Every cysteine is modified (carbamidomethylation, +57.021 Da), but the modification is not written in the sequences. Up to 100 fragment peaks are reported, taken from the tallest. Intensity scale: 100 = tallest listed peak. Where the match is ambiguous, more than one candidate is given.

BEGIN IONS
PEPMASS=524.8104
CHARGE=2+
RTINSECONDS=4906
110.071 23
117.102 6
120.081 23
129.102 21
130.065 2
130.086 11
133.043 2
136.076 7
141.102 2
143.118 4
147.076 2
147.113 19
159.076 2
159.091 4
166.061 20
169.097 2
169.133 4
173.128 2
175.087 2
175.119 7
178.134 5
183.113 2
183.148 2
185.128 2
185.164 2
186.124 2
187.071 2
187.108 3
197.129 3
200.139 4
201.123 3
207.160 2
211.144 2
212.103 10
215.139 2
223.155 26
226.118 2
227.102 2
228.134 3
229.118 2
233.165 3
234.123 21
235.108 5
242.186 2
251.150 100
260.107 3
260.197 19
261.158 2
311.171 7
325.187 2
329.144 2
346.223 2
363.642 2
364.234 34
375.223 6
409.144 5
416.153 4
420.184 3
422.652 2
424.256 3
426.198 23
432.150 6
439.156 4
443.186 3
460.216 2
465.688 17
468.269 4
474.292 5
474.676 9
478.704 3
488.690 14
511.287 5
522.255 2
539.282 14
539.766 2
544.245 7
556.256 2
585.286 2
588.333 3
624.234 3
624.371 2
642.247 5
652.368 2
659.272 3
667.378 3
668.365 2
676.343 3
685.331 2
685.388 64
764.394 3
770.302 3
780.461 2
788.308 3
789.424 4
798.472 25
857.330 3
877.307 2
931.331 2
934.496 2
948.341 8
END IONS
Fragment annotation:
147.11,y1 +K
260.20,y2 +L
375.22,y3 +D
474.29,y4 +V
588.33,y5 +N
685.39,y6 +P
798.47,y7 +I
468.27,y8^2 +H
251.15,b2 +LH
364.23,b3 +I
789.42,b7
129.10,y1-18
130.09,y1-17
242.19,y2-18
667.38,y6-18
668.37,y6-17
780.46,y7-18
346.22,b3-18
223.16,a2
183.15,IP-28 internal
201.12,DL-28 internal
211.14,IP internal
212.10,PN internal
229.12,DL internal
311.17,PNV internal
325.19,IPN internal
329.14,NVD internal
424.26,IPNV internal
426.20,PNVD internal
539.28,PNVDL internal
110.07,immonium H
Interpretation: LHIPNVDLK (0.99)
PTMs: none; Precursor mass error: -1.4 ppm; Matched intensity: 60%; Bonds covered: 8 of 8; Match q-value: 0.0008; Organism: Bos taurus; Neutral mass: 1047.606 Da; Termini: one end was not made by the enzyme

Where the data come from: The specimen is from Bos taurus. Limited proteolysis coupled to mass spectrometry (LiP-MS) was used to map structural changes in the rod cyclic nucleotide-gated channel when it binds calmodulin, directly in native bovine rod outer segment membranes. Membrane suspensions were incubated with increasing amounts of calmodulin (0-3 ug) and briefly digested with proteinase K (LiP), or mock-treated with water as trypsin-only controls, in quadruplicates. The sample: material: rod outer segment membranes. The peptides result from digestion with trypsin. Instrument used: Orbitrap Exploris 480. Fragmentation used: HCD.